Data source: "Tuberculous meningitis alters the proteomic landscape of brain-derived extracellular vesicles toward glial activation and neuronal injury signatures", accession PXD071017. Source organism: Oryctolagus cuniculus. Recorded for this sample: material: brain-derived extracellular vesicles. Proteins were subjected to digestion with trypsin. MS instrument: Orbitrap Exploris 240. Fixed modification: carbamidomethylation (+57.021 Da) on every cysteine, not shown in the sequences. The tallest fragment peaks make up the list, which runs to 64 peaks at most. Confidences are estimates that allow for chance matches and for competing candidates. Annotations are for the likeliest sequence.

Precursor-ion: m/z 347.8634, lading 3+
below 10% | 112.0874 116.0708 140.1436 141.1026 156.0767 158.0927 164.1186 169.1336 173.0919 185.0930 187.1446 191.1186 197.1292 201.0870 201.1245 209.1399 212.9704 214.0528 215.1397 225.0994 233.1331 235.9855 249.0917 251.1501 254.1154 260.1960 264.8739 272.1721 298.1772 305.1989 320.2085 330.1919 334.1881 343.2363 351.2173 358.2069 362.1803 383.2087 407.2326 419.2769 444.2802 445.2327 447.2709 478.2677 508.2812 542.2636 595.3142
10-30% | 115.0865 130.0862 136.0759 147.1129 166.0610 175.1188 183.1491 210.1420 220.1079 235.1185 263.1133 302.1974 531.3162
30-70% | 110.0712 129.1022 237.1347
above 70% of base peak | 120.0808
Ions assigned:
147.1129,y1 +K
260.1960,y2 +L
407.2326,y3 +M[Oxidation]
508.2812,y4 +T
595.3142,y5 +S
237.1347,b2 +VH
334.1881,b3 +P
447.2709,b4 +I
129.1022,y1-18
130.0862,y1-17
343.2363,y3-64
444.2802,y4-64
531.3162,y5-64
209.1399,a2
419.2769,a4
298.1772,internal-PIS
110.0712,imm. H
Best hit: VHPISTM[Oxidation]LK, probability 0.50; else VHPISTM[Oxidation]IK, probability 0.50